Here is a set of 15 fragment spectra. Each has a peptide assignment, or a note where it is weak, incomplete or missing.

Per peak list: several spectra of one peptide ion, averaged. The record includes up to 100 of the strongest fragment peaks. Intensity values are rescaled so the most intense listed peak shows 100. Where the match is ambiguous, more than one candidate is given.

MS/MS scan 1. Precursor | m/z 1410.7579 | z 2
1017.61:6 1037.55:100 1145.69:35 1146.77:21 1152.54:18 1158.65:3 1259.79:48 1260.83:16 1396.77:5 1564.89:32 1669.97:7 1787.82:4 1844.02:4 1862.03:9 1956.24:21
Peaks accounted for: 1037.55 -> y9, 1145.69 -> b8, 1956.24 -> b16, 1146.77 -> b8 13C, 1152.54 -> y10, 1017.61 -> b7, 1844.02 -> y17-NH3
Candidates, best first:
1) [iTRAQ8plex]-LALNPFGQIPALEDGDLTLFESR (60%)

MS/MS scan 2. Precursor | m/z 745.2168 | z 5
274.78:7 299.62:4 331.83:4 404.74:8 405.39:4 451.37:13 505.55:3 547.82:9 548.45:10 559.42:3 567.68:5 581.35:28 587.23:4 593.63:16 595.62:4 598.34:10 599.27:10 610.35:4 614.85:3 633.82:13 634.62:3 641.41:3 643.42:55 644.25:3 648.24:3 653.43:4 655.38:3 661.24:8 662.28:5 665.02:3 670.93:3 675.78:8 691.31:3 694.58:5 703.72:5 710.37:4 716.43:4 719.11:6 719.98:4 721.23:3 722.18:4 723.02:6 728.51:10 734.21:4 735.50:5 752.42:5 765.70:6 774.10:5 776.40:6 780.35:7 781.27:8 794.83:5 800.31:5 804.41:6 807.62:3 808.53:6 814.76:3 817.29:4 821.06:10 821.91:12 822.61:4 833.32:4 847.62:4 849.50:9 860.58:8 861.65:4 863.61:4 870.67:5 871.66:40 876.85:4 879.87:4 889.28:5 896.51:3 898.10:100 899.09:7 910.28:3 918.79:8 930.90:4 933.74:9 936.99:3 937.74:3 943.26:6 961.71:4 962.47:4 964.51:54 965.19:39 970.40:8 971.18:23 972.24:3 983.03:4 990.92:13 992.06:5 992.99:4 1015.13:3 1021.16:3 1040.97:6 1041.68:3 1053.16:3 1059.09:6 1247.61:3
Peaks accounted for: 898.10 -> y13^2+, 964.51 -> b11^2+, 871.66 -> b10^2+, 451.37 -> y1, 990.92 -> y14^2+, 821.91 -> b9^2+, 548.45 -> y2, 821.06 -> y11^2+, 849.50 -> y12^2+
Candidates, best first:
1) [iTRAQ8plex]-YEGK[iTRAQ8plex]PFLAQVWPGPVYFPDFLNPK[iTRAQ8plex] (99%)
Cleavages seen: 7 of 23

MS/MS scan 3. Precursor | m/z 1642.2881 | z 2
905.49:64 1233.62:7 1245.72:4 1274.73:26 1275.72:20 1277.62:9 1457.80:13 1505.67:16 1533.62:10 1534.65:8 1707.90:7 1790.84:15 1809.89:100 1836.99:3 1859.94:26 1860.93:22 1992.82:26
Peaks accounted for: 905.49 -> y7, 1992.82 -> y17-H2O, 1859.94 -> b16-H2O, 1505.67 -> y12, 1790.84 -> y15-H2O, 1457.80 -> b12-H2O, 1707.90 -> y14, 1245.72 -> a10
Candidates, best first:
1) [iTRAQ8plex]-GGNPDSNTLISDTTTVIC[Carbamidomethyl]LDDYHSLDR (60%)

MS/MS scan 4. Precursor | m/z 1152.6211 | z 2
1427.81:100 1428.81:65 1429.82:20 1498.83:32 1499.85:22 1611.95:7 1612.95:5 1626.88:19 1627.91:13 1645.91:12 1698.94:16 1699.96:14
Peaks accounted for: 1427.81 -> y13, 1428.81 -> y13 13C, 1498.83 -> y14, 1499.85 -> y14 13C, 1626.88 -> b13-H2O, 1698.94 -> y16, 1699.96 -> y16 13C, 1611.95 -> y15, 1612.95 -> y15 13C
Candidates, best first:
1) [iTRAQ8plex]-TAESLAPEVQNSIPSSLTR (60%)

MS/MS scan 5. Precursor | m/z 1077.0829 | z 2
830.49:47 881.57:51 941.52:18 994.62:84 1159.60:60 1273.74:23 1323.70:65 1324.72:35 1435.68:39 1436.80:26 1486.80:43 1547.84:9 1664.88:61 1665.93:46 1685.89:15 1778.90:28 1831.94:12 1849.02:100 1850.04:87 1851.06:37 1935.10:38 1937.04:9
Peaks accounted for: 994.62 -> b6, 1323.70 -> b9, 1664.88 -> y11, 1159.60 -> y7, 881.57 -> b5, 830.49 -> y4, 1665.93 -> y11 13C, 1486.80 -> b10, 1435.68 -> y9, 1324.72 -> b9 13C, 1436.80 -> y9 13C, 941.52 -> y5-H2O, 1685.89 -> b12-NH3
Candidates, best first:
1) [iTRAQ8plex]-AITQYLAEEYSEK[iTRAQ8plex] (99%)
Cleavages seen: 6 of 12

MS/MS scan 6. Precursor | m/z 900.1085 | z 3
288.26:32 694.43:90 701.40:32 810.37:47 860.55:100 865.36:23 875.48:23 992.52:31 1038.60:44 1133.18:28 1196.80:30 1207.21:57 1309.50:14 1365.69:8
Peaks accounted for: 860.55 -> b5, 694.43 -> y6, 1038.60 -> y10, 288.26 -> y2, 865.36 -> b14-H2O^2+
Candidates, best first:
1) [iTRAQ8plex]-ILITDPNNSADSDSAADSDGFLR (60%)

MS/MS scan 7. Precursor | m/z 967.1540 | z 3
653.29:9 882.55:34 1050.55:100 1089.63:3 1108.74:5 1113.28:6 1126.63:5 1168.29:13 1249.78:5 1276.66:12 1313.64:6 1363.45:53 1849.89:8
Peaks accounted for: 1050.55 -> y10, 1363.45 -> b24^2+, 882.55 -> y8, 1168.29 -> b20-H2O^2+, 1276.66 -> y12-NH3, 653.29 -> b10-H2O^2+, 1849.89 -> b15, 1313.64 -> b23^2+, 1126.63 -> b19^2+, 1089.63 -> b8-H2O
Candidates, best first:
1) [iTRAQ8plex]-LSSDPTTTSQ[Deamidated]LVANEPASFTGSEVR (30%)
2) [iTRAQ8plex]-LSSDPTTTSQLVAN[Deamidated]EPASFTGSEVR (30%)
The doubt is over which residue is modified.

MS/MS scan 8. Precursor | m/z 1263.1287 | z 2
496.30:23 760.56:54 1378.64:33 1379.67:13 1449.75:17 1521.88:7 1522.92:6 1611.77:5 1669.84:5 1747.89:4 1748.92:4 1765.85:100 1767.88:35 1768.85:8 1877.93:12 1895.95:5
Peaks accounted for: 1765.85 -> y15, 760.56 -> b4, 496.30 -> y4, 1877.93 -> y16-NH3, 1521.88 -> b11, 1522.92 -> b11 13C, 1611.77 -> y13, 1747.89 -> y15-H2O
Candidates, best first:
1) [iTRAQ8plex]-VLNEPGYAPYITEYDASYR (60%)

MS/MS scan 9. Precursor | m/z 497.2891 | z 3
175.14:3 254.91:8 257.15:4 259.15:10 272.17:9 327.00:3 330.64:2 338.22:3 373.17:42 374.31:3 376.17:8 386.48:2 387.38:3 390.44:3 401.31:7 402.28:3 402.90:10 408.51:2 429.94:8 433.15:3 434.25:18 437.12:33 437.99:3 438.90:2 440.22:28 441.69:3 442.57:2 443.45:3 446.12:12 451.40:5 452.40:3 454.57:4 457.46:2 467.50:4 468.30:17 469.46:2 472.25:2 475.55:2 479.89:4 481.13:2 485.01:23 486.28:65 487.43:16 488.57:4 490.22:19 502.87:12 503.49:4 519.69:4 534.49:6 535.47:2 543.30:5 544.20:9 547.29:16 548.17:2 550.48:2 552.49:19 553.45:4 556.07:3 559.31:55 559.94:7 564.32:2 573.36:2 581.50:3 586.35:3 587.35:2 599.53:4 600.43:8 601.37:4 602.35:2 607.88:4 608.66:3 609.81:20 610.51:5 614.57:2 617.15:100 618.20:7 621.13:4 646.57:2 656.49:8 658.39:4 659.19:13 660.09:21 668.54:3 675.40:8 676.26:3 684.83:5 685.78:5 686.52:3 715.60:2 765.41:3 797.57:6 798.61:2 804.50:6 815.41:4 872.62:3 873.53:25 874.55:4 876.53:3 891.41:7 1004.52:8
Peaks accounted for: 486.28 -> y4, 559.31 -> b7^2+, 373.17 -> y3, 437.12 -> b5-H2O^2+, 873.53 -> b5-H2O, 609.81 -> b8^2+, 434.25 -> b1, 468.30 -> y4-H2O, 547.29 -> b2, 487.43 -> y4 13C, 446.12 -> b5^2+, 502.87 -> b6^2+, 402.90 -> b4^2+, 272.17 -> y2, 1004.52 -> b6, 675.40 -> b3, 891.41 -> b5, 804.50 -> b4, 874.55 -> b5-H2O 13C, 815.41 -> y7, 374.31 -> y3 13C, 676.26 -> b3 13C, 175.14 -> y1, 469.46 -> y4-H2O 13C, 548.17 -> b2 13C
Candidates, best first:
1) [iTRAQ8plex]-EIQESLLTPR (99%)
Cleavages seen: 9 of 9

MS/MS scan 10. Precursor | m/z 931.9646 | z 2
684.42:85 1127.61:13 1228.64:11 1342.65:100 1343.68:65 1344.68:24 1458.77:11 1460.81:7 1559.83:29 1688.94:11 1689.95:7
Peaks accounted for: 1342.65 -> y12, 684.42 -> y6, 1343.68 -> y12 13C, 1559.83 -> b12, 1127.61 -> y10, 1228.64 -> y11, 1688.94 -> b13, 1460.81 -> b11, 1689.95 -> b13 13C
Candidates, best first:
1) [iTRAQ8plex]-TDNTC[Carbamidomethyl]GPEPALVER (99%)
Cleavages seen: 7 of 13

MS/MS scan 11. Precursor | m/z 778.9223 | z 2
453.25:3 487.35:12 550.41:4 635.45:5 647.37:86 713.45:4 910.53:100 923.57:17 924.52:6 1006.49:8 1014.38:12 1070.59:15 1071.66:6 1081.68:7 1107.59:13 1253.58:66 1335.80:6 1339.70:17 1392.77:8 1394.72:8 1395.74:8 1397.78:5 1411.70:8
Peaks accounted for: 910.53 -> y7, 647.37 -> b3, 923.57 -> b5, 1070.59 -> b6, 487.35 -> y4, 924.52 -> b5 13C, 1071.66 -> b6 13C
Candidates, best first:
1) [iTRAQ8plex]-LNDEFFAQIR (90%)
Cleavages seen: 3 of 9

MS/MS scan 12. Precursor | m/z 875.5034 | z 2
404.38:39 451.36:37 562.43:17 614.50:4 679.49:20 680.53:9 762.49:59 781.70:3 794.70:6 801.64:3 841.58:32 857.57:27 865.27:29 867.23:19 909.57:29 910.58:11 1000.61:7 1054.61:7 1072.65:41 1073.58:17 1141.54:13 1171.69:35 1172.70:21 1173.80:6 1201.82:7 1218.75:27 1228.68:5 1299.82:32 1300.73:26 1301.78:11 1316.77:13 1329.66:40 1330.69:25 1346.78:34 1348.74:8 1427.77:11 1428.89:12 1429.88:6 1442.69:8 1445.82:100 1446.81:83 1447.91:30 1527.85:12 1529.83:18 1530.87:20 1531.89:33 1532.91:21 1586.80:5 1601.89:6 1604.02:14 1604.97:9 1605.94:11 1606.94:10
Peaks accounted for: 762.49 -> b4-H2O, 1072.65 -> b6, 404.38 -> b1, 451.36 -> y1, 1171.69 -> b7, 1346.78 -> y8, 841.58 -> y4, 1299.82 -> b8, 909.57 -> b5, 1218.75 -> y7, 1300.73 -> b8 13C, 1172.70 -> b7 13C, 679.49 -> b3, 562.43 -> y2-NH3, 1073.58 -> b6 13C, 910.58 -> b5 13C, 680.53 -> b3 13C, 1201.82 -> y7-NH3
Candidates, best first:
1) [iTRAQ8plex]-VQFTEYVQK[iTRAQ8plex] (99%)
Cleavages seen: 7 of 8

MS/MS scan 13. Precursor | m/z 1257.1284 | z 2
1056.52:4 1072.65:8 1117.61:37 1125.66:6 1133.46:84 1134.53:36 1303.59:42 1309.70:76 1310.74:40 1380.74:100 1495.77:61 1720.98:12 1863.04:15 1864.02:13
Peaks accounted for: 1380.74 -> b11, 1133.46 -> y11, 1309.70 -> b10, 1303.59 -> y13, 1310.74 -> b10 13C, 1134.53 -> y11 13C, 1863.04 -> b16, 1864.02 -> b16 13C, 1720.98 -> b14
Candidates, best first:
1) [iTRAQ8plex]-DLSSMLTSAVANPEAASGNIFN (60%)

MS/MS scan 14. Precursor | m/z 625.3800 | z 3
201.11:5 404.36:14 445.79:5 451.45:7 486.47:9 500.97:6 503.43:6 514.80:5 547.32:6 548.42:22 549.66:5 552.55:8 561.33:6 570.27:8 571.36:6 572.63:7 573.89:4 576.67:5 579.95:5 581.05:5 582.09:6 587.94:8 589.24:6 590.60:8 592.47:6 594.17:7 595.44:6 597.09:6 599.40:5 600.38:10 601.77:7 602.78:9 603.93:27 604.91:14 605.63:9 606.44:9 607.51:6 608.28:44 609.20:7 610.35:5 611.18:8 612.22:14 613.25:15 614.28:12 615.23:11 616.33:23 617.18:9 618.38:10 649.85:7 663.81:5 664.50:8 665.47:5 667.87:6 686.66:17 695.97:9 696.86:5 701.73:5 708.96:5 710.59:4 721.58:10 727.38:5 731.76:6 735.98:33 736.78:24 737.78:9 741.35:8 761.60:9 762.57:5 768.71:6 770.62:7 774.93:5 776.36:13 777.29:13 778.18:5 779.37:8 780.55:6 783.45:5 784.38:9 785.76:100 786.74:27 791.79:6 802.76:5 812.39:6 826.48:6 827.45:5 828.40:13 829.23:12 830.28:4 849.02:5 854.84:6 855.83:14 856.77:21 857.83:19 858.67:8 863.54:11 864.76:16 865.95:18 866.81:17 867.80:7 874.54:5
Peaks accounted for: 735.98 -> y10^2+, 616.33 -> b3, 548.42 -> y2, 686.66 -> y9^2+, 404.36 -> b1, 776.36 -> b4, 863.54 -> b5, 761.60 -> y4, 617.18 -> b3 13C, 503.43 -> b2, 874.54 -> y5, 762.57 -> y4 13C
Candidates, best first:
1) [iTRAQ8plex]-VVLC[Carbamidomethyl]SHLGRPK[iTRAQ8plex] (99%)
Cleavages seen: 8 of 10

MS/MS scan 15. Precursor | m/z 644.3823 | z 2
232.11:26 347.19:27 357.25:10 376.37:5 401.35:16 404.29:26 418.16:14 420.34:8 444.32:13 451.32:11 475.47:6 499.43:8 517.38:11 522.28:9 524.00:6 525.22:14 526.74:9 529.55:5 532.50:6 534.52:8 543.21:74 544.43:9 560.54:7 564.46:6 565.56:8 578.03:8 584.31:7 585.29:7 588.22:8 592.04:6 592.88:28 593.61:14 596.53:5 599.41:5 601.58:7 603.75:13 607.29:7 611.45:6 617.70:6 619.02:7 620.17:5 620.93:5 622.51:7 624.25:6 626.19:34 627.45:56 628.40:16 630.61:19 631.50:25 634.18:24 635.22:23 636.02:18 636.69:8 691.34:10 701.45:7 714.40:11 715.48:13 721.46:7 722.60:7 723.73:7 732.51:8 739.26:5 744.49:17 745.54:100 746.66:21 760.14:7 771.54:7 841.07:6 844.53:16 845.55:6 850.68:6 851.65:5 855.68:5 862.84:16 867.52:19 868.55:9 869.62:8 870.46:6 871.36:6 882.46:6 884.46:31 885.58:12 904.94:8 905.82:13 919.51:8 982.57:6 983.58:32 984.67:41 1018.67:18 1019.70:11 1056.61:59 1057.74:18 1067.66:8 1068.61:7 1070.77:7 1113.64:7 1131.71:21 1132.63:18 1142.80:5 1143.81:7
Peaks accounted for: 745.54 -> b4, 543.21 -> y5, 1056.61 -> b7, 884.46 -> y8, 347.19 -> y3, 232.11 -> y2, 404.29 -> b1, 746.66 -> b4 13C, 1057.74 -> b7 13C, 844.53 -> b5, 444.32 -> y4, 885.58 -> y8 13C, 517.38 -> b2, 499.43 -> b2-H2O, 1113.64 -> b8, 845.55 -> b5 13C, 376.37 -> a1
Candidates, best first:
1) [iTRAQ8plex]-VLIDVPN[Deamidated]GR (99%)
Cleavages seen: 7 of 8

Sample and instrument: Taxon: Arabidopsis thaliana. Fragmentation mode: CID. Fragments were measured at unit resolution, so match them within 0.5 m/z.